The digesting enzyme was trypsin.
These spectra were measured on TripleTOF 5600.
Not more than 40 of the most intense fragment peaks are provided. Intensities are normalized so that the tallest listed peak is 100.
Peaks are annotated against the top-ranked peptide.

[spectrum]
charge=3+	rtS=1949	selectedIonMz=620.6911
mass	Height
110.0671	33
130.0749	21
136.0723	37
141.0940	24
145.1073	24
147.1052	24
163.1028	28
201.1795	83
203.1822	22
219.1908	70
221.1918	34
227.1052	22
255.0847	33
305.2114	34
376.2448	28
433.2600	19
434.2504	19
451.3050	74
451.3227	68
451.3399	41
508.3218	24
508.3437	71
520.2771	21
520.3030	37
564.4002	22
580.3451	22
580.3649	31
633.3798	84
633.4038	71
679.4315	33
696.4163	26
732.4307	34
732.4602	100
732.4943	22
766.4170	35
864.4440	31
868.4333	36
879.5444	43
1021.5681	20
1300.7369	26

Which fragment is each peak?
[(305.2114, "intact tag"), (451.3227, "y1"), (508.3437, "y2"), (520.3030, "b2"), (633.3798, "b3"), (732.4602, "b4"), (868.4333, "y6")]

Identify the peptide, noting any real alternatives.
(itraq8)-TNLVFLGDGMGK(itraq8), 0.99

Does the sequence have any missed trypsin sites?
No site was missed.

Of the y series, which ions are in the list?
y1, y2 and y6.